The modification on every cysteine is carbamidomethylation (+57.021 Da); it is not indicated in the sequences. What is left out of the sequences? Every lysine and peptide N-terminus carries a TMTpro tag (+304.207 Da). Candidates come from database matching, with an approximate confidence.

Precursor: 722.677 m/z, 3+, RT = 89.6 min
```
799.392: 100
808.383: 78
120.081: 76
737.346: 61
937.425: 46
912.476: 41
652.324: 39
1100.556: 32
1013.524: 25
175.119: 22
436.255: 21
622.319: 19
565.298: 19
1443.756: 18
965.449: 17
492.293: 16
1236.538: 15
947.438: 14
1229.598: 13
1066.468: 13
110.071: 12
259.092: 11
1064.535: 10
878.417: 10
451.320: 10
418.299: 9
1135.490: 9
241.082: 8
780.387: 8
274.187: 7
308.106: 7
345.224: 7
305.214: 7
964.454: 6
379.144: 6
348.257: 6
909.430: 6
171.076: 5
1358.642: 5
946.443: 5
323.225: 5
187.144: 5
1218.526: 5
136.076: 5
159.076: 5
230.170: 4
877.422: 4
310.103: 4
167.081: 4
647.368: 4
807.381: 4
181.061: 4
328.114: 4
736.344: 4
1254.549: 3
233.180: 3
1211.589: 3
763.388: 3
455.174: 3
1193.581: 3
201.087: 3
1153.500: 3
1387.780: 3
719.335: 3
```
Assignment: MEGN[+0.9840]AEESTLFCFAVR (99%)
Formula: C87[13C]7H145N21[15N]2O31S2 | Monoisotopic mass: 2165.0094 Da | Bonds covered: 15 of 15 | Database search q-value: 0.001 | From protein: Clathrin heavy chain 1 (Cltc, P11442) | Observed mass: 2165.009 Da
Assignments: 120.08 = imm(F), 175.12 = y_1, 201.09 = internal AE, 241.08 = internal EE-H2O, 259.09 = internal EE, 274.19 = y_2, 305.21 = intact tag, 308.11 = internal FC, 345.22 = y_3, 379.14 = internal CFA, 436.26 = b_1, 455.17 = internal FCF, 492.29 = y_4, 565.30 = b_2, 622.32 = b_3, 652.32 = y_5, 719.34 = b_4-H2O, 737.35 = b_4, 780.39 = a_5, 799.39 = y_6, 808.38 = b_5, 909.43 = a_6, 912.48 = y_7, 937.43 = b_6, 1013.52 = y_8, 1066.47 = b_7, 1100.56 = y_9, 1135.49 = b_8-H2O, 1153.50 = b_8, 1211.59 = y_10-H2O, 1229.60 = y_10, 1236.54 = b_9-H2O, 1254.55 = b_9, 1358.64 = y_11

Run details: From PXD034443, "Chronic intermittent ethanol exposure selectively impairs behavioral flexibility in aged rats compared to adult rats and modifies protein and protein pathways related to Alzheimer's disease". Material from Rattus norvegicus was analysed. Recorded for this sample: material: hippocampus; time: aged (70 weeks old at start); tmt mix: ethanol gavage and water gavage rats; fraction: 20. The proteins underwent trypsin digestion. Run on Q Exactive HF.